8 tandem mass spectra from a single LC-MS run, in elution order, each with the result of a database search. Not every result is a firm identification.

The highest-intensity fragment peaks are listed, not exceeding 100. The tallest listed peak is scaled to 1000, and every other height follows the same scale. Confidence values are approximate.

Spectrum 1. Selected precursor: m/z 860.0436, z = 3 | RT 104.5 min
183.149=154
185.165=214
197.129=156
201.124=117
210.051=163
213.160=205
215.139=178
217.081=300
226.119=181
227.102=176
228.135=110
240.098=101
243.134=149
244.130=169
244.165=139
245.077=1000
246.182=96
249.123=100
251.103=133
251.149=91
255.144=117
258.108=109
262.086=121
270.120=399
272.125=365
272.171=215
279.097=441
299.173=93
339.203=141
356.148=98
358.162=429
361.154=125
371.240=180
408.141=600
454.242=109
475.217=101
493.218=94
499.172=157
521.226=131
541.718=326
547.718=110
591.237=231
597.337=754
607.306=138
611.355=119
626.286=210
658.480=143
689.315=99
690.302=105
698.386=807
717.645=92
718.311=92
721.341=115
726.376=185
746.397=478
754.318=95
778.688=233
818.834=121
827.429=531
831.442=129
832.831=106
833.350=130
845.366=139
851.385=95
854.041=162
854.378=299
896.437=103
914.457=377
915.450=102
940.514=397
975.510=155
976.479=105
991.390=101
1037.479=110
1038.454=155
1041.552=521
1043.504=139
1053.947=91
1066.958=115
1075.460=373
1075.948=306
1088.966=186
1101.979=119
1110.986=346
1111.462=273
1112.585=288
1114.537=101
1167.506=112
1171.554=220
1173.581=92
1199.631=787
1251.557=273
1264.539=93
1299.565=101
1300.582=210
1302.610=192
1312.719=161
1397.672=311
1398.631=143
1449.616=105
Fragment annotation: a2 (217.081), int(EGA-H2O) (240.098), b2 (245.077), y2-NH3 (255.144), int(EGA) (258.108), y2 (272.171), y5++ (299.173), int(EPE) (356.148), b3 (358.162), y3 (371.240), y5 (597.337), y6 (726.376), y22+++ (778.688), y7 (827.429), precursor-H2O+++ (854.041), precursor-NH3+++ (854.378), y8-H2O (896.437), y8 (914.457), y19-NH3++ (1038.454), y9 (1043.504), y20-NH3++ (1066.958), y20++ (1075.460), y21-H2O++ (1101.979), y21++ (1110.986), y10 (1114.537), y22++ (1167.506), y11 (1171.554), y12 (1300.582), y13 (1397.672)
What it could be:
1. DELAGETENIAPEGAESTEPEVPR with a calcium ion in place of two protons (+37.947 Da) (unlocalised) (probable, 90%)
Organism: Caenorhabditis elegans

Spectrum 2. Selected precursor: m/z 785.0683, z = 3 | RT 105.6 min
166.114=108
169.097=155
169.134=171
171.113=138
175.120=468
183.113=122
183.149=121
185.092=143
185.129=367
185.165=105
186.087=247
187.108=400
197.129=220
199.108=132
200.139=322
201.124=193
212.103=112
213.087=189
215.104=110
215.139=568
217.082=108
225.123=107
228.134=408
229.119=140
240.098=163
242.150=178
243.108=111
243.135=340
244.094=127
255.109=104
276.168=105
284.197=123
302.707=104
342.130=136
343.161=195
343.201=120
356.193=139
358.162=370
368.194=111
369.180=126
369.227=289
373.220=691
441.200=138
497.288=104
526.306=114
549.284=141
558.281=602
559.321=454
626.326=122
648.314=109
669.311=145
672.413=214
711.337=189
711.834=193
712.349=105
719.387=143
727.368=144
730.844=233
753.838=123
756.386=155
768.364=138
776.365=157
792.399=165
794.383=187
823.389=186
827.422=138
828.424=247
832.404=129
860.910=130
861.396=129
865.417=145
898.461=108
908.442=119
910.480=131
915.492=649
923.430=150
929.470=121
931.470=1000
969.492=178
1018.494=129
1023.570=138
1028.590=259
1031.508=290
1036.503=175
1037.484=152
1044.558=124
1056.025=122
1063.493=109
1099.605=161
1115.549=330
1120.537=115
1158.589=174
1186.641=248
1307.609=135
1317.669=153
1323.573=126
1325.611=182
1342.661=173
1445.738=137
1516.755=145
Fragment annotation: y1 (175.120), a2 (215.139), b2-H2O (225.123), b2 (243.135), y2 (276.168), y3-NH3 (356.193), b3 (358.162), y3 (373.220), y4 (559.321), y5 (672.413), b13-NH3++ (711.337), b13-NH3++ isotope (711.834), y14++ (827.422), b15-H2O++ (832.404), y7-NH3 (898.461), b8 (908.442), y7 (915.492), b9-H2O (1018.494), y8 (1028.590), b9 (1036.503), y18++ (1056.025), y9 (1099.605), y19++ (1120.537), y10 (1186.641), b12-H2O (1307.609), y11 (1317.669), b12 (1325.611), y12 (1445.738), y13 (1516.755)
What it could be:
1. IEDLTQHAQMSAIENLK(+58.01)PTR (favoured, 75%)

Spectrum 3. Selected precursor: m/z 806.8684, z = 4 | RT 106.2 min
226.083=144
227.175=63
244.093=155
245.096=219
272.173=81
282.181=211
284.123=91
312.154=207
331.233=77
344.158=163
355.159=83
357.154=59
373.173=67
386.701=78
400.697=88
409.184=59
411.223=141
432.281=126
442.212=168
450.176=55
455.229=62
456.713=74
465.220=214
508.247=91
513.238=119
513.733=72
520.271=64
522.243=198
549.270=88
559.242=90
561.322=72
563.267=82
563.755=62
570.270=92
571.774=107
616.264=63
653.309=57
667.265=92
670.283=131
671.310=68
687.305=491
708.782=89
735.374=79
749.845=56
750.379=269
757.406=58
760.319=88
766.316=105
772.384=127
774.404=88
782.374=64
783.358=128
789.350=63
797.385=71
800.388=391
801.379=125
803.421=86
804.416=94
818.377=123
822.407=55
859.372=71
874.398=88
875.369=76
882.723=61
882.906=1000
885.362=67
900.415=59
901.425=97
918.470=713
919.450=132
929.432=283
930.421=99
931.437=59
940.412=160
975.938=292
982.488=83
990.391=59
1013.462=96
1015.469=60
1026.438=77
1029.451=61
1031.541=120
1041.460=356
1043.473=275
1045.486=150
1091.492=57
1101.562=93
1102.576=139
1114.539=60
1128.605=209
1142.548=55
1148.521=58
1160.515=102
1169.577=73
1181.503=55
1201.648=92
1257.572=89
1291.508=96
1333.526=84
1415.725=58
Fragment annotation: int(EN-H2O) (226.083), int(EN) (244.093), int(ADP) (284.123), y3 (331.233), b6++ (344.158), b7++ (400.697), y4 (432.281), b8-NH3++ (456.713), b8++ (465.220), b9-H2O++ (513.238), b9-NH3++ (513.733), b9++ (522.243), y5 (561.322), b10-NH3++ (563.267), b10++ (571.774), b5 (616.264), b6-NH3 (670.283), b6 (687.305), y7-H2O (757.406), b7-H2O (782.374), b7-NH3 (783.358), b7 (800.388), y15-NH3++ (874.398), y15++ (882.906), b8 (929.432), y16++ (940.412), y17++ (975.938), b27+++ (1026.438), y18++ (1041.460), b9 (1043.473), a10 (1114.539), b10 (1142.548)
What it could be:
1. QSRDEAIENVMADPNNYRDDDDVETLAK selected as M+1 (probable, 90%)
Monoisotopic mass: 3222.4371 Da
Organism: Caenorhabditis elegans

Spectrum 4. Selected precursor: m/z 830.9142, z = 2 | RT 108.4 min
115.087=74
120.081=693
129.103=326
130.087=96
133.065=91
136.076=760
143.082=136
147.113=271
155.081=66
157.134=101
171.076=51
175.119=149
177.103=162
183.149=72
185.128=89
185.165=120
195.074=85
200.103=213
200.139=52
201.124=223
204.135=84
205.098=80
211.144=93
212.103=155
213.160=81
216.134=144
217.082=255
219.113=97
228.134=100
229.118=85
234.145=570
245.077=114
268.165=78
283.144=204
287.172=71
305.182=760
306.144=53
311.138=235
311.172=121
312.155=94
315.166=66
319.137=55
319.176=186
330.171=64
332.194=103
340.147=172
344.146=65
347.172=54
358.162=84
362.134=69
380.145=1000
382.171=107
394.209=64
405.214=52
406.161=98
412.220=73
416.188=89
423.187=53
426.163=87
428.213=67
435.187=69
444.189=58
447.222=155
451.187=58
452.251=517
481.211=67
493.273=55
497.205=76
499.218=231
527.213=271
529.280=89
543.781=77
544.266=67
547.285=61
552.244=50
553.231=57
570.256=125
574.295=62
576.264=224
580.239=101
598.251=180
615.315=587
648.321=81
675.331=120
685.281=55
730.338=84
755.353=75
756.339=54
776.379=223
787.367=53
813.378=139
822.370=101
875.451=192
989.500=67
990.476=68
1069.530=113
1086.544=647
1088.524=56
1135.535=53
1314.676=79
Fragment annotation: a2 (115.087), imm F (120.081), y1-H2O (129.103), y1-NH3 (130.087), b2 (143.082), y1 (147.113), b3 (200.103), y2 (204.135), int(PNV) (311.172), y3-NH3 (315.166), a4 (319.176), y3 (332.194), int(VED) (344.146), b4 (347.172), int(PNVT) (412.220), b5-H2O (444.189), y4 (447.222), y10++ (543.781), y5 (576.264), y6 (675.331), y7 (776.379), y8 (875.451), y9 (989.500), y10 (1086.544)
What it could be:
1. AAGFN(+0.98)LPNVTVEDQGK (probable, 90%)
2. AAGFNLPN(+0.98)VTVEDQGK (outside chance, 5%)
These differ only in where the modification sits.
Monoisotopic mass: 1659.8104 Da
Precursor error: +2.1 ppm
Organism: Caenorhabditis elegans

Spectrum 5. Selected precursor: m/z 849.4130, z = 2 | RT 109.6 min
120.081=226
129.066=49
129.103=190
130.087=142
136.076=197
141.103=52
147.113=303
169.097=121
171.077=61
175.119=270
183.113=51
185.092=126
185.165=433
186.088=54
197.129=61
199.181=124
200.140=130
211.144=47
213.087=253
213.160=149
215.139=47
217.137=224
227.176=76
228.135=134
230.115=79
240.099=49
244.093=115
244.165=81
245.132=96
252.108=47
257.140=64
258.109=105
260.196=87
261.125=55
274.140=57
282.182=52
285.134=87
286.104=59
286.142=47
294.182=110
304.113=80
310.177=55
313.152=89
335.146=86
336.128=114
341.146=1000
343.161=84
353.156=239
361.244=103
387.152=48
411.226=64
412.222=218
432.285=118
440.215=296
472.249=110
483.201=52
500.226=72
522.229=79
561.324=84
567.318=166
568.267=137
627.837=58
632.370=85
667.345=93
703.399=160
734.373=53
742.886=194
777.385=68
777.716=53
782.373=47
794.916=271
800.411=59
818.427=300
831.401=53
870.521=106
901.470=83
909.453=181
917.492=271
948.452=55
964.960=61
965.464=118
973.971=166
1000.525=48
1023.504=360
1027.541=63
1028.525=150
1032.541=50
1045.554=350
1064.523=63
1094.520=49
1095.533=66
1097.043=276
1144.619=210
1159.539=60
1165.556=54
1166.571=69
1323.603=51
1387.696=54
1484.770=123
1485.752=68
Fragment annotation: y1-H2O (129.103), y1-NH3 (130.087), y1 (147.113), a2 (217.137), b2 (245.132), y7-CH4SO (800.411), y8-CH4SO (901.470), y8 (965.464), y9-CH4SO (1000.525), y9 (1064.523)
What it could be:
1. MLEQMVTLQEEAM(+15.99)K selected as M+1 (uncertain, 45%)

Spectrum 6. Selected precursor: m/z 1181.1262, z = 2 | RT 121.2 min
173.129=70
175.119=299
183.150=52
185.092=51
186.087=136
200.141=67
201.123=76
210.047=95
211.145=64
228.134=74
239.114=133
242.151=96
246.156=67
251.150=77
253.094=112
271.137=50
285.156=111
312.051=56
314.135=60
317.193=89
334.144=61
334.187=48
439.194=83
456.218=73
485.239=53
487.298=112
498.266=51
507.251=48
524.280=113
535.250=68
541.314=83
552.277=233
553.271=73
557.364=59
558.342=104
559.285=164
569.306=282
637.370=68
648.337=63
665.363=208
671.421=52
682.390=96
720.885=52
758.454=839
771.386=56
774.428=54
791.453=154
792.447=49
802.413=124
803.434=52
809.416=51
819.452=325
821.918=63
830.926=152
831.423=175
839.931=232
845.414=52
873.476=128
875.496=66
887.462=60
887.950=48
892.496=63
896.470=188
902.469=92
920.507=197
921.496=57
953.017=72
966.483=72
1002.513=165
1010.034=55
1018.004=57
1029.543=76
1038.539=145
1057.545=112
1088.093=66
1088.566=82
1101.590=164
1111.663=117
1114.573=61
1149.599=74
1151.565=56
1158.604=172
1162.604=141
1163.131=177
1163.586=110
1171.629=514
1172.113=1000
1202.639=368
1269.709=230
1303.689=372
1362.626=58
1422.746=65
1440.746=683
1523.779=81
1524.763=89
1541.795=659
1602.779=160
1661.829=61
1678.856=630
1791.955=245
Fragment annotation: int(TV-CO) (173.129), y1 (175.119), b2 (186.087), int(NL-CO) (200.141), int(TV) (201.123), int(NL) (228.134), int(HT) (239.114), int(LAG) (242.151), y2 (246.156), int(LH) (251.150), b3 (285.156), y3 (317.193), b5-NH3 (439.194), b5 (456.218), y5 (487.298), y6-NH3 (541.314), b6-NH3 (552.277), y6 (558.342), b6 (569.306), b7-NH3 (665.363), y7 (671.421), b7 (682.390), y8 (758.454), a8 (791.453), b8 (819.452), y16-H2O++ (830.926), y16-NH3++ (831.423), y16++ (839.931), b16++ (845.414), y9 (873.476), y17-H2O++ (887.462), y17-NH3++ (887.950), y17++ (896.470), y18++ (953.017), y10 (1002.513), y19++ (1010.034), y20-H2O++ (1029.543), y20++ (1038.539), b10 (1057.545), y11 (1101.590), b11 (1158.604), precursor-NH3++ (1172.113), y12 (1202.639), y13 (1303.689), y14-H2O (1422.746), y14 (1440.746), y15-H2O (1523.779), y15-NH3 (1524.763), y15 (1541.795), b15 (1602.779), y16-NH3 (1661.829), y16 (1678.856), y17 (1791.955)
What it could be:
1. ANVGNLLHTHTTVEDSLAGLAAR selected as M+1 (secure, 99%)
Monoisotopic mass: 2359.2244 Da
Organism: Caenorhabditis elegans

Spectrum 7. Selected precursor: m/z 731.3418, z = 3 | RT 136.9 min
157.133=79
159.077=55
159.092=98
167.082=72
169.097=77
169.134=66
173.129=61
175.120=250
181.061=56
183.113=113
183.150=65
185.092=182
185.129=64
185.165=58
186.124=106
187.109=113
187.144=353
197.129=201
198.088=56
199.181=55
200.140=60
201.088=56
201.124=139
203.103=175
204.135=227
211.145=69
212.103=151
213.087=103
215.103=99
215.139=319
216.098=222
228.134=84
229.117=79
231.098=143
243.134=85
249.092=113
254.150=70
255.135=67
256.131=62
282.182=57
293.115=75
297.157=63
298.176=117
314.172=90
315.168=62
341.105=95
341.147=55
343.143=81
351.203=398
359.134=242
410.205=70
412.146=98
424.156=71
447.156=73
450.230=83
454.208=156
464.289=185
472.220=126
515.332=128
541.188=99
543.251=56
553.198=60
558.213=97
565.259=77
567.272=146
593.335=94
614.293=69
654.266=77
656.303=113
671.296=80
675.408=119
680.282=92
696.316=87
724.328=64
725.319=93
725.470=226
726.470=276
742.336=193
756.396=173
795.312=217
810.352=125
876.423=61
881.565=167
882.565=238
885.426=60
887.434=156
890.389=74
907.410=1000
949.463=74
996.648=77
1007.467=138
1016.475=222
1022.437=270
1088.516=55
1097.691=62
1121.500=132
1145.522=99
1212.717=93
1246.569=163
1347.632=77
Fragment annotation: y1 (175.120), int(SQV-H2O) (297.157), int(AEL) (314.172), int(SQV) (315.168), b3-NH3 (341.105), int(PNE) (341.147), b4-NH3 (412.146), y7++ (454.208), b5-NH3 (541.188), b5 (558.213), y4 (567.272), b6-NH3 (654.266), b6 (671.296), y5 (696.316), b7-H2O (724.328), precursor-NH3+++ (725.319), b7 (742.336), y6 (810.352), y7-NH3 (890.389), y7 (907.410), y8 (1022.437), y9 (1121.500)
What it could be:
1. QNDAELALSQVDPNEFNMR selected as M+1 (secure, 98%)
Monoisotopic mass: 2190.0011 Da
Organism: Caenorhabditis elegans

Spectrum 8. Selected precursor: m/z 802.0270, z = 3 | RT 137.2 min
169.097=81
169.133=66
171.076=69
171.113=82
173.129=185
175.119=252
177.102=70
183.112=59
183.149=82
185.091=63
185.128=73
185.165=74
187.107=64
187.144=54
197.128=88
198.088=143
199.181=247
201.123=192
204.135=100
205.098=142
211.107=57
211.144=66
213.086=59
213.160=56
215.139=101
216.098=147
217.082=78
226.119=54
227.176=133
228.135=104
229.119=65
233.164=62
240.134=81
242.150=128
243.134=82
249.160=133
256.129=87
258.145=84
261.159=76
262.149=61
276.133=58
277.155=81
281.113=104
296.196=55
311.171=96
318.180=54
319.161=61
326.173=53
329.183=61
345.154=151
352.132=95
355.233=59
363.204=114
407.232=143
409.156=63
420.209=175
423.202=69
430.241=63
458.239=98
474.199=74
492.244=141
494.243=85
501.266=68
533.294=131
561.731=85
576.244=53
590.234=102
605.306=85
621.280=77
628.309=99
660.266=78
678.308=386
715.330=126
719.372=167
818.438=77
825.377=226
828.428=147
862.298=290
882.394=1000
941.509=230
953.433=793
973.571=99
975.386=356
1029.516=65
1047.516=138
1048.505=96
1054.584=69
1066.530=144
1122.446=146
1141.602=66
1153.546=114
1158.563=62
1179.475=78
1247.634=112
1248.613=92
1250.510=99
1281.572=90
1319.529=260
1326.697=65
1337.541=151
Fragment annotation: int(SI-CO) (173.129), y1 (175.119), int(FG-CO) (177.102), int(SI-H2O) (183.112), int(IA) (185.128), int(GAS-H2O) (198.088), int(SI) (201.123), int(FG) (205.098), int(EI-CO) (215.139), int(GAS) (216.098), int(IF-CO) (233.164), int(IAG) (242.150), int(EI) (243.134), int(IF) (261.159), y2 (262.149), int(FGA) (276.133), int(IFG) (318.180), int(GASI) (329.183), y3 (363.204), y4 (492.244), b9++ (561.731), b10++ (590.234), y5 (621.280), b12-H2O++ (660.266), y6 (678.308), y7 (825.377), b7 (862.298), y8 (882.394), y9 (953.433), b8 (975.386), y10-H2O (1048.505), y10 (1066.530), b9 (1122.446), y11 (1153.546), b10 (1179.475), b11 (1250.510), b12-H2O (1319.529), b12 (1337.541)
What it could be:
1. DDGRC(+57.02)Q(+0.98)EIFGASIAGFGEETSR selected as M+1 (probable, 90%)
Monoisotopic mass: 2402.0445 Da
Organism: Caenorhabditis elegans

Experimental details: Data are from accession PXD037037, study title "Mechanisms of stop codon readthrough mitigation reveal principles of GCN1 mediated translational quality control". The study's record names Caenorhabditis elegans and Homo sapiens. Digestion was done with trypsin. Fragmentation was carried out by HCD, with Q Exactive HF as the instrument.